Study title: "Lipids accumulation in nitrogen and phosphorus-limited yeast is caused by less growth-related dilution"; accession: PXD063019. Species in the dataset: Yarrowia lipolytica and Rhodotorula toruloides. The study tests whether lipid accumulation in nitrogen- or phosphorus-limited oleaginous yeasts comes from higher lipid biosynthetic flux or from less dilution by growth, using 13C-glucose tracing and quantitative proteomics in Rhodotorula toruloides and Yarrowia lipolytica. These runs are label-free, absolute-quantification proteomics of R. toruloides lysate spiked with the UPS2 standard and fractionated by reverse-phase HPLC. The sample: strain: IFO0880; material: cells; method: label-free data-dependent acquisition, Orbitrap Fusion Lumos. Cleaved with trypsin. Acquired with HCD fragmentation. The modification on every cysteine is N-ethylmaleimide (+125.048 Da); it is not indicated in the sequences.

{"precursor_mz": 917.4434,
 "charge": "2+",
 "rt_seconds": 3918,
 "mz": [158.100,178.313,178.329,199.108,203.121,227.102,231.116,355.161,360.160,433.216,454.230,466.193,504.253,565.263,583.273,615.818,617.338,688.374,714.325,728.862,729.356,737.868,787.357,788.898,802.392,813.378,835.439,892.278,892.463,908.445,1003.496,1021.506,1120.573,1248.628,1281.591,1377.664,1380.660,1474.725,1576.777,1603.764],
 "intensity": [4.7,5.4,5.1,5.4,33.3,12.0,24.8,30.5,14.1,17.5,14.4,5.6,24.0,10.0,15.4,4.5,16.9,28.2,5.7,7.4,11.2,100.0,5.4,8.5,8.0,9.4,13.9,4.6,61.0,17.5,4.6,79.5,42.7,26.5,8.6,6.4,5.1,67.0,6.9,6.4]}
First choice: MVEPEQVEGFALASNGR
Assignment confidence: 99%
Monoisotopic mass: 1832.8727 Da
Error: -0.2 ppm
Intensity explained: 90%
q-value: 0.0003
Neutral mass: 1832.872 Da
Marked peaks:
199.11  internal-EP-CO
203.12  a2
227.10  internal-EP
231.12  b2
355.16  internal-PEQ
360.16  b3
433.22  y4
454.23  internal-PEQV
504.25  y5
583.27  internal-PEQVE
615.82  y12-H2O²⁺
617.34  y6
688.37  y7
728.86  y14-H2O²⁺
729.36  y14-NH3²⁺
737.87  y14²⁺
802.39  y15²⁺
813.38  b7
835.44  y8
892.46  y9
908.45  prec-H2O²⁺
1003.50  y10-H2O
1021.51  y10
1120.57  y11
1248.63  y12
1377.66  y13
1474.73  y14
1603.76  y15